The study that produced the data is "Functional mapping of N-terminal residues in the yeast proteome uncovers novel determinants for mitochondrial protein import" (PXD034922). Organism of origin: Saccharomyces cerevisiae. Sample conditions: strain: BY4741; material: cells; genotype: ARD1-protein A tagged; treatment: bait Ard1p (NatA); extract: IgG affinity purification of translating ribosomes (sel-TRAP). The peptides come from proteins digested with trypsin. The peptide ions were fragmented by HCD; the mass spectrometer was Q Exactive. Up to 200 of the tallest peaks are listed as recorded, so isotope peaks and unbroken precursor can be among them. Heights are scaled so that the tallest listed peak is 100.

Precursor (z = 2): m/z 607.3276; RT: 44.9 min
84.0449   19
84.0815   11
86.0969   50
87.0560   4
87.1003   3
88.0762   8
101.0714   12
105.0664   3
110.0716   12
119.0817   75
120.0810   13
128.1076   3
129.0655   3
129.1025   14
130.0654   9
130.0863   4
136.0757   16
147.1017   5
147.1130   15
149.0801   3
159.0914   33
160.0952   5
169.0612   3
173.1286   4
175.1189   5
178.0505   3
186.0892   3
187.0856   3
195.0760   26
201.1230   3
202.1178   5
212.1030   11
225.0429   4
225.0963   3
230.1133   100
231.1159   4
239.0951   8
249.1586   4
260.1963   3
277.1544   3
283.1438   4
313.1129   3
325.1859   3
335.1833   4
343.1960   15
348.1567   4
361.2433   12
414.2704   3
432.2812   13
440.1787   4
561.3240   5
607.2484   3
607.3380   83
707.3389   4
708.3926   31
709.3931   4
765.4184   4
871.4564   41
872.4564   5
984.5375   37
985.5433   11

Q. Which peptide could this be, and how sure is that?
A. TQLYFEATLK - very high, 99%

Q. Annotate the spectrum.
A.
- y1, 147.1130
- y2, 260.1963
- y3, 361.2433
- y4, 432.2812
- y5, 561.3240
- y6, 708.3926
- y7, 871.4564
- y8, 984.5375
- b2, 230.1133
- b3, 343.1960
- y1-H2O, 129.1025
- y1-NH3, 130.0863
- y4-H2O, 414.2704
- b2-H2O, 212.1030
- b3-H2O, 325.1859
- a2, 202.1178
- int(LY-CO), 249.1586
- int(LY), 277.1544
- int(FEA), 348.1567
- int(YFE), 440.1787
- immonium E-H2O, 84.0449
- immonium K-NH3, 84.0815
- immonium L/I, 86.0969
- immonium Q, 101.0714
- immonium F, 120.0810
- immonium Y, 136.0757
- immonium L/I iso1, 87.1003
- b2 iso1, 231.1159
- y6 iso1, 709.3931
- y7 iso1, 872.4564
- y8 iso1, 985.5433

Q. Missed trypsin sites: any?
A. None were missed.

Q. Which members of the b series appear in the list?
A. b2 and b3.